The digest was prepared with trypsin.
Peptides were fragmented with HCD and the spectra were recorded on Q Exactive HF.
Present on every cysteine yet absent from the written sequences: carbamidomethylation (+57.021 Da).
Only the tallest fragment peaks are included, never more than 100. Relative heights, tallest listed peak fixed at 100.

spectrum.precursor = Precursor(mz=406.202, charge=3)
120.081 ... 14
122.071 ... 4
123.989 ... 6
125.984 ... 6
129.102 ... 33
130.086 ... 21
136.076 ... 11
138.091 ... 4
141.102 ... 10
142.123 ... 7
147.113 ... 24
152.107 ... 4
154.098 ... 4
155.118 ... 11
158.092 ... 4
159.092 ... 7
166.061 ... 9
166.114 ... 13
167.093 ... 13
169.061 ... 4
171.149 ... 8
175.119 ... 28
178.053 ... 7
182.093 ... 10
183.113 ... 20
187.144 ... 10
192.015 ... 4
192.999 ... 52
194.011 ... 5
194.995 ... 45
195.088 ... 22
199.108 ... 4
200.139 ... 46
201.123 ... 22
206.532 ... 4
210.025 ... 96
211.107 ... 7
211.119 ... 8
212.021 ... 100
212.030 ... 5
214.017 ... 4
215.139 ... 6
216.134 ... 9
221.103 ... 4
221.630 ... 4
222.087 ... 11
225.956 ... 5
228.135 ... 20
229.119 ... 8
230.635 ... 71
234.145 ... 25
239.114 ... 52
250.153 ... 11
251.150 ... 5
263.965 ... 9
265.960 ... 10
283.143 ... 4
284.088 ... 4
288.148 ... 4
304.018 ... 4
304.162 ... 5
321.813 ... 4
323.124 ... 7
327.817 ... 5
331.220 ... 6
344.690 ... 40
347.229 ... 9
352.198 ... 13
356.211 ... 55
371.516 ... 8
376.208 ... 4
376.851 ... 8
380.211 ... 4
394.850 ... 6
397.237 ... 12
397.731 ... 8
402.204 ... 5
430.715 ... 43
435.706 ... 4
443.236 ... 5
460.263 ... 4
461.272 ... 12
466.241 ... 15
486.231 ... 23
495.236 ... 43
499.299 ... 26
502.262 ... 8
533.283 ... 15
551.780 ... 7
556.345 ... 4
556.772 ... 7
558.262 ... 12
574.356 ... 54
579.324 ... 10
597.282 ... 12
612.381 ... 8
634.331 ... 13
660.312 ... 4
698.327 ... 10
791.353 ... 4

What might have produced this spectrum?
NLEGDLDERR
Conf.: very high, 99%

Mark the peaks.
[(158.092, "y1-NH3"), (166.114, "y2++"), (175.119, "y1"), (200.139, "a2"), (211.107, "b2-NH3"), (221.630, "y3-H2O++"), (228.135, "b2"), (230.635, "y3++"), (288.148, "y4++"), (331.220, "y2"), (344.690, "y5++"), (402.204, "y6++"), (430.715, "y7++"), (443.236, "y3-NH3"), (460.263, "y3"), (486.231, "y8-H2O++"), (495.236, "y8++"), (551.780, "y9++"), (558.262, "y4-NH3")]